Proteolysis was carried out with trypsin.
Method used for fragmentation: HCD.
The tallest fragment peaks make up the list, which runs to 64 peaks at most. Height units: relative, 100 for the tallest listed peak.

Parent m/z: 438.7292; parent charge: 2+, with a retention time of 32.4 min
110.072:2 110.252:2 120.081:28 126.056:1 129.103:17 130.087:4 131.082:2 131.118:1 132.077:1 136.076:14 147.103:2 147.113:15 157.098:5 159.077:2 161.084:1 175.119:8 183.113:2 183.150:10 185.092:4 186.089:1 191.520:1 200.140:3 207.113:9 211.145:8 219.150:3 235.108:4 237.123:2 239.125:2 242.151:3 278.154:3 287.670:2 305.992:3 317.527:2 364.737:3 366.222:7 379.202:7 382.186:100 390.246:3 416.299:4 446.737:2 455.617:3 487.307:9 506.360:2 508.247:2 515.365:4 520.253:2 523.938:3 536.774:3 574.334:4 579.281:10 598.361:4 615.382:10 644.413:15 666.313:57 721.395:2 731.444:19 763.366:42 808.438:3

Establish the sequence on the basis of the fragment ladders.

With m/z 438.7292 and charge 2+, the precursor has a neutral mass of 875.444 Da.

y series, reading in from the C-terminus, initial value water plus a proton (19.018):
y1 147.113: +128.095 = K
y2 278.154: +131.041 = M
y3 379.202: +101.048 = T
y4 508.247: +129.045 = E
y5 579.281: +71.034 = A
y6 666.313: +87.032 = S
y7 763.366: +97.053 = P
Step from the last y ion to MH+: 113.09 = L/I

The matched peptide reads LPSAETMK and has a calculated mass of 875.442 Da. Note that the steps do not separate L from I.

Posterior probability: 99%
Annotated peaks: 382.186 y7^2, 666.313 y6, 763.366 y7, 129.103 y1-18, 147.113 y1, 579.281 y5, 183.150 a2, 211.145 b2, 379.202 y3, 157.098 PS-28 internal, 185.092 PS internal, 130.087 y1-17, 278.154 y2, 508.247 y4, 159.077 SA internal, 131.082 SA-28 internal